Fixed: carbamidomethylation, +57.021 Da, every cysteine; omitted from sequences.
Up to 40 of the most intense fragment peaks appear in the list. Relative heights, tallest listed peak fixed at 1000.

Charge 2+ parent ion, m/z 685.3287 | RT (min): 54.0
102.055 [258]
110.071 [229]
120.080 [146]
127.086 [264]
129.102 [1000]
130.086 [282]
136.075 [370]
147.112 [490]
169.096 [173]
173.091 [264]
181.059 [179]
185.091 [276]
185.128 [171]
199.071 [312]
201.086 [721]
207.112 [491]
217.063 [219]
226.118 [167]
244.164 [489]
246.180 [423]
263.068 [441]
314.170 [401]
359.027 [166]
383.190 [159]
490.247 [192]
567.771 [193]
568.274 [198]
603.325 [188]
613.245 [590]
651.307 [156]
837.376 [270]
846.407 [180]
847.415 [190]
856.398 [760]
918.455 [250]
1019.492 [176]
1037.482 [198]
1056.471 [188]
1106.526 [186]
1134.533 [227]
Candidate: AELAEPAVDDDPK [high, 90%]
Modifications: none
Chemical formula: C58H92N14O24
Monoisotopic mass: 1368.6409 Da
Intensity explained: 46%
Measured neutral mass: 1368.643 Da
Residues whose order the peaks leave open: A1-E2, A4-E5, P6-D11
Peaks accounted for:
- E immonium, 102.055
- y1-H2O, 129.102
- y1-NH3, 130.086
- y1, 147.112
- a2, 173.091
- b2, 201.086
- y2, 244.164
- b3, 314.170
- internal-PAVD, 383.190
- internal-PAVDDD, 613.245
- y8, 856.398
- y10, 1056.471

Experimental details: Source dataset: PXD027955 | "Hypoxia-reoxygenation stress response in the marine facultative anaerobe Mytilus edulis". Sample from Mytilus edulis. Sample details: material: digestive gland mitochondria; extract: phosphoprotein enrichment; treatment: normoxic control. Proteins were digested with trypsin. For these measurements the instrument was Q Exactive.